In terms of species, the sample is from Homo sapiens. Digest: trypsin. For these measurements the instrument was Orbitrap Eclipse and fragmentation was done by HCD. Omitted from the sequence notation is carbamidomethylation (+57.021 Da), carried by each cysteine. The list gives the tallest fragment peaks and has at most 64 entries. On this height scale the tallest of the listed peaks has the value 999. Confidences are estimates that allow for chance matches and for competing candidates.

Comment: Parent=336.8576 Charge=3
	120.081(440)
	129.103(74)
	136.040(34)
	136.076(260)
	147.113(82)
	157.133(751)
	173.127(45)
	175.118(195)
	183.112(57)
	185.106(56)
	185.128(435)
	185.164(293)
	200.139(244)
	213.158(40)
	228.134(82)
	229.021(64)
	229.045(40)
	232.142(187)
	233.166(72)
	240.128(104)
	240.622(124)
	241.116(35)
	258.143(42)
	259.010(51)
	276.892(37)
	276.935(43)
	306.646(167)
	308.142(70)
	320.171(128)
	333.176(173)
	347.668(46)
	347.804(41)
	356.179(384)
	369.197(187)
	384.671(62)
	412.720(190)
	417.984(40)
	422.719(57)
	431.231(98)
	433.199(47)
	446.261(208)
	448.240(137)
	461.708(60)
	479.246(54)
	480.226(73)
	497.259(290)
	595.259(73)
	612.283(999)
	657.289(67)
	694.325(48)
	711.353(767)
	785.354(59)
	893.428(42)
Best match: IALVDQHGR (0.99)
PTMs: none
Formula: C43H73N15O13
Precursor error: -0.3 ppm
Backbone bonds with an ion: 8 of 8
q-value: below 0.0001
Taxon: Homo sapiens
Peak annotations: {"a2": 157.133, "y1": 175.118, "y3++": 185.106, "b2": 185.128, "internal LV-CO": 185.164, "internal LV": 213.158, "y2": 232.142, "y4-NH3++": 240.622, "y5++": 306.646, "y6-NH3++": 347.668, "y6++": 356.179, "y3": 369.197, "y7++": 412.720, "y8++": 448.240, "y4-H2O": 479.246, "y4-NH3": 480.226, "y4": 497.259, "y5-NH3": 595.259, "y5": 612.283, "y6-NH3": 694.325, "y6": 711.353}